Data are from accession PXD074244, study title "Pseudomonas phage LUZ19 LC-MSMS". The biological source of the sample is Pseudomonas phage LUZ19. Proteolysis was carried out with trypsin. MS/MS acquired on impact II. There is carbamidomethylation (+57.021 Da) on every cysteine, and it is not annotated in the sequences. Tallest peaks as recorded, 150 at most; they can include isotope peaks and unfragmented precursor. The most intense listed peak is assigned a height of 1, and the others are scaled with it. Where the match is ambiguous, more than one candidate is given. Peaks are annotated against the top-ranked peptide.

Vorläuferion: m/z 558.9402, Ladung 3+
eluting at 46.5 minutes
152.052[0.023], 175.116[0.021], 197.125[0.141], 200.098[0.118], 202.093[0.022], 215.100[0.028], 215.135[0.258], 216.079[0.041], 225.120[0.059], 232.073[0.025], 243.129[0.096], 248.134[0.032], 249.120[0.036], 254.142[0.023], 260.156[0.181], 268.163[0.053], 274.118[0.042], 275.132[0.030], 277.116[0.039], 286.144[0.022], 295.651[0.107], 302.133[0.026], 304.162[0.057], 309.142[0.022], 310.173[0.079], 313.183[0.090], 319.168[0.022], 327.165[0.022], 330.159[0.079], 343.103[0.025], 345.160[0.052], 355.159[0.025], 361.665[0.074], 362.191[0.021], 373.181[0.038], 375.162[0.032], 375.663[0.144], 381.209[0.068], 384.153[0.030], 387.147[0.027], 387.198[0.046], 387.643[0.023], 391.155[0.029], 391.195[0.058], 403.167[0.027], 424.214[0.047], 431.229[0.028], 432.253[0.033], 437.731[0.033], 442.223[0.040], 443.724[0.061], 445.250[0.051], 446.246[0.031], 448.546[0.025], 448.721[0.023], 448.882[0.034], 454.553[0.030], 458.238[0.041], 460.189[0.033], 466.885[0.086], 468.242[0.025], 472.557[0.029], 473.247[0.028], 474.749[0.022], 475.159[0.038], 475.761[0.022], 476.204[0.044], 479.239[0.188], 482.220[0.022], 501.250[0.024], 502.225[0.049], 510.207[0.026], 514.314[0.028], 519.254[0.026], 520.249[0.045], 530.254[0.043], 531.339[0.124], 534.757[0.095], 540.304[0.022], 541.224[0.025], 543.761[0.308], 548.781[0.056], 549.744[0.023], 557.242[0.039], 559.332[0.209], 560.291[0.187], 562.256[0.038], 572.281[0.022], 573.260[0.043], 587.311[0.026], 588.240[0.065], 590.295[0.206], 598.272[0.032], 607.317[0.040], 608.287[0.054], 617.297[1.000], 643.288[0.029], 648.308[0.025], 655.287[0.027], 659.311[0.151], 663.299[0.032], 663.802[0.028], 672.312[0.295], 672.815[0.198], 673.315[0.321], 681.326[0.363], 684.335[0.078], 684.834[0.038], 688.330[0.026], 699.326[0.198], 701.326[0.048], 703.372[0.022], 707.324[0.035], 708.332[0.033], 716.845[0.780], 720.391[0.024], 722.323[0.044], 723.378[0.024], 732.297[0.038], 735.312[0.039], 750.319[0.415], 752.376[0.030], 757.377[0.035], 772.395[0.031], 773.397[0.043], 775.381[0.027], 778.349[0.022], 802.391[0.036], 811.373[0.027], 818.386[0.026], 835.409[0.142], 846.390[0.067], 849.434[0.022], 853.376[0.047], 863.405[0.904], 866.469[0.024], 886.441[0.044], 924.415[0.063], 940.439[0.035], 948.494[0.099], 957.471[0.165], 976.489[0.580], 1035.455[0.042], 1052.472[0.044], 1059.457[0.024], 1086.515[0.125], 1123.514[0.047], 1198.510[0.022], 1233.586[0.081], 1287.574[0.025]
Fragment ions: 215.135 -> a2, 225.120 -> b2-H2O, 243.129 -> b2, 249.120 -> FE-CO internal, 275.132 -> y5-H2O²⁺, 277.116 -> FE internal, 310.173 -> y2, 313.183 -> LAQ internal, 362.191 -> y6²⁺, 381.209 -> y3, 424.214 -> b4-H2O, 442.223 -> b4, 443.724 -> y7²⁺, 454.553 -> y11³⁺, 479.239 -> y8²⁺, 520.249 -> EAYR internal, 534.757 -> y9-H2O²⁺, 543.761 -> y9²⁺, 608.287 -> y10-H2O²⁺, 617.297 -> y10²⁺, 672.312 -> y11-H2O²⁺, 672.815 -> y11-H2O²⁺ M+1, 673.315 -> y11-H2O²⁺ M+2, 681.326 -> y11²⁺, 701.326 -> b6-NH3, 716.845 -> y12²⁺, 723.378 -> y6, 773.397 -> y13²⁺, 886.441 -> y7, 940.439 -> y8-NH3, 957.471 -> y8, 1086.515 -> y9, 1233.586 -> y10
Possible identities:
1. ELAQFEAYRGEAYK | confident
Formula: C76H111N19O24; Error: -3.7 ppm; Share of listed intensity explained: 41%; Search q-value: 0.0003; Protein: Internal virion protein (gp36, A9J7C3); Protein positions: 748-761